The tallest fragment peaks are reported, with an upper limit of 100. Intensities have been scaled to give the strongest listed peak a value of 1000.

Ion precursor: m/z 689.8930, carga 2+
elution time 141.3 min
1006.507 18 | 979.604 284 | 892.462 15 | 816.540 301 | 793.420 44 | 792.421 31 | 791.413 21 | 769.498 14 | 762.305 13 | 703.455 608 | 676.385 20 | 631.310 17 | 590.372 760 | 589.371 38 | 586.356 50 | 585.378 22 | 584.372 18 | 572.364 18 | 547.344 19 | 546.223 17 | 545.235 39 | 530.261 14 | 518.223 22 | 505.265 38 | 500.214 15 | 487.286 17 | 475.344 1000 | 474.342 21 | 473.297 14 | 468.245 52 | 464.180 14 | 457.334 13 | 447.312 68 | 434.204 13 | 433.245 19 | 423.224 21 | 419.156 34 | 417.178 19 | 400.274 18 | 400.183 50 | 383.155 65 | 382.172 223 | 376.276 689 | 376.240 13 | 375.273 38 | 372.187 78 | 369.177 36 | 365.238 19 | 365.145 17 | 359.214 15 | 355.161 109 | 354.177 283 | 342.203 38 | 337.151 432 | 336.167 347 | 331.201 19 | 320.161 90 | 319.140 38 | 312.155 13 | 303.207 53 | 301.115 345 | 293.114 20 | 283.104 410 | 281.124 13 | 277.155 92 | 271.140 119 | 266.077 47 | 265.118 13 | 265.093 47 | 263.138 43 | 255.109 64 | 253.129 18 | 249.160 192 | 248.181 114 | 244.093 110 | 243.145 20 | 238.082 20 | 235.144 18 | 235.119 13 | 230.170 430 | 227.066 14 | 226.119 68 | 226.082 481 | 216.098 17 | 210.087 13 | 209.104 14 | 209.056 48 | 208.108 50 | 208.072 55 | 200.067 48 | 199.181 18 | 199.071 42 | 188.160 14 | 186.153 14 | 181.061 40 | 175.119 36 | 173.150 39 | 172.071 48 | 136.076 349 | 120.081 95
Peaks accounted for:
* 376.276 = y1 +K[TMT6plex]
* 475.344 = y2 +V
* 590.372 = y3 +D
* 703.455 = y4 +I
* 816.540 = y5 +L
* 979.604 = y6 +Y
* 244.093 = b2 +EN
* 301.115 = b3 +G
* 400.183 = b4 +V
* 457.334 = y2-H2O
* 572.364 = y3-H2O
* 226.082 = b2-H2O
* 227.066 = b2-NH3
* 283.104 = b3-H2O
* 382.172 = b4-H2O
* 383.155 = b4-NH3
* 545.235 = b5-H2O
* 546.223 = b5-NH3
* 216.098 = a2
* 372.187 = a4
* 172.071 = internal-NG
* 235.144 = internal-VY-CO
* 249.160 = internal-YL-CO
* 263.138 = internal-VY
* 271.140 = internal-NGV
* 277.155 = internal-YL
* 320.161 = internal-GVY
* 342.203 = internal-LID
* 433.245 = internal-GVYL
* 434.204 = internal-NGVY
* 505.265 = internal-YLID
* 136.076 = imm Y
* 230.170 = whole tag
Putative IDs: {"ENGVYLIDVK[TMT6plex]": "firm"}
Monoisotopic mass: 1377.7707 Da
Matched intensity: 69%
Backbone bonds with an ion: 8 of 9
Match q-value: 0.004
Source protein: Filamin-A (FLNA, P21333)
Position in protein: 2396-2405
Order not shown by the fragments: E1-N2

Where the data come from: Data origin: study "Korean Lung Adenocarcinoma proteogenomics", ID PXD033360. Sample: Homo sapiens. Conditions of this sample: material: lung tissue; clinical group: never-smoker lung adenocarcinoma without EGFR or ALK alteration; extract: tryptic peptides, high-pH reversed-phase fraction, global proteome; fraction: 3. Protein cleavage by trypsin. MS2 spectra: HCD, acquired on Q Exactive.